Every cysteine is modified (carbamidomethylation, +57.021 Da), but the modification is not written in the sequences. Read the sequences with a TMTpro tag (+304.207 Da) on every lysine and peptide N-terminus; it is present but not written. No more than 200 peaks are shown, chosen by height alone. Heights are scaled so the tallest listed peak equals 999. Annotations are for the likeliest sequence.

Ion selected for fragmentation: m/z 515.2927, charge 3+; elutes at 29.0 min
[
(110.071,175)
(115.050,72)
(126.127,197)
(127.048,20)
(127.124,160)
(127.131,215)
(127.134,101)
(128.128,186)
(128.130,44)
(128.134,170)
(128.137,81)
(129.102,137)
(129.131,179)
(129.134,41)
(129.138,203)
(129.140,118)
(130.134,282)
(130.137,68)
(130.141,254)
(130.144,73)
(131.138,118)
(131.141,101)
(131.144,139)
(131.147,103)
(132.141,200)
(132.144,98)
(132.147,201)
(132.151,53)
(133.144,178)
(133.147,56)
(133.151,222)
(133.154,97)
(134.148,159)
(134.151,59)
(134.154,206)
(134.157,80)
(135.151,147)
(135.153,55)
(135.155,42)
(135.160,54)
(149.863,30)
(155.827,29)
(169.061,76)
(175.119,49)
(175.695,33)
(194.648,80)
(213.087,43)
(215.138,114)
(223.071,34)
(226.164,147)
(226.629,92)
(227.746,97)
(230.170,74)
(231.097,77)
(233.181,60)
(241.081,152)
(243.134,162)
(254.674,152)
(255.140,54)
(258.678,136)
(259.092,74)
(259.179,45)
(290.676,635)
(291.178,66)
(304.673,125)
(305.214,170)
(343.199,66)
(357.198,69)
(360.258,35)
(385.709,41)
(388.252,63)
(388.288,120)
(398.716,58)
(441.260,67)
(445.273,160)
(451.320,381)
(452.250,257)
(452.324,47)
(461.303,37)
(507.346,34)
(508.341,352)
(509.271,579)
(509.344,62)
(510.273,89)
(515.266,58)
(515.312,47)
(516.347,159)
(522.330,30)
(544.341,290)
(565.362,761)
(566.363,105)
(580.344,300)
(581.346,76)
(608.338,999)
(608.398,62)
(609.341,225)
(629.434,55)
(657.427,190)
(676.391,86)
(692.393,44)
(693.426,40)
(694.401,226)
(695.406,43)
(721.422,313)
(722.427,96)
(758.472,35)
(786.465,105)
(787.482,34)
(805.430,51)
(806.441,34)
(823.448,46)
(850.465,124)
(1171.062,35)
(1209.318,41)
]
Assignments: {"451.320": "y1", "226.164": "y1(2+)", "508.341": "y2", "254.674": "y2(2+)", "565.362": "y3", "694.401": "y4", "823.448": "y5", "452.250": "b1", "509.271": "b2", "608.338": "b3", "721.422": "b4", "850.465": "b5", "676.391": "y4-H2O", "805.430": "y5-H2O", "445.273": "b2-CH4SO", "544.341": "b3-CH4SO", "657.427": "b4-CH4SO", "786.465": "b5-CH4SO", "580.344": "a3", "693.426": "a4", "115.050": "internal-GG", "215.138": "internal-LE-CO", "231.097": "internal-EE-CO", "241.081": "internal-EE-H2O", "243.134": "internal-LE", "259.092": "internal-EE", "305.214": "tag ion", "126.127": "reporter ion", "127.124": "reporter ion", "127.131": "reporter ion", "127.134": "reporter ion", "128.128": "reporter ion", "128.130": "reporter ion", "128.134": "reporter ion", "128.137": "reporter ion", "129.131": "reporter ion", "129.134": "reporter ion", "129.138": "reporter ion", "129.140": "reporter ion", "130.134": "reporter ion", "130.137": "reporter ion", "130.141": "reporter ion", "130.144": "reporter ion", "131.138": "reporter ion", "131.141": "reporter ion", "131.144": "reporter ion", "131.147": "reporter ion", "132.141": "reporter ion", "132.144": "reporter ion", "132.147": "reporter ion", "132.151": "reporter ion", "133.144": "reporter ion", "133.147": "reporter ion", "133.151": "reporter ion", "133.154": "reporter ion", "134.148": "reporter ion", "134.151": "reporter ion", "134.154": "reporter ion", "134.157": "reporter ion", "135.151": "reporter ion", "135.153": "reporter ion", "135.155": "reporter ion", "135.160": "reporter ion", "452.324": "y1 iso1", "509.344": "y2 iso1", "510.273": "b2 iso1", "566.363": "y3 iso1", "581.346": "a3 iso1", "609.341": "b3 iso1", "695.406": "y4 iso1", "722.427": "b4 iso1"}
Leading candidate: M[Oxidation]GVLEEGGK
Probability correct: 0.99
Precursor mass error: -0.6 ppm | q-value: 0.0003 | Protein: G patch domain-containing protein 4 (GPATCH4, Q5T3I0) | Location: 303-311 | Neutral mass: 1542.856 Da

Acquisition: organism=Homo sapiens. Experimental condition: material: cells. The protease used was trypsin. Fragmented by HCD.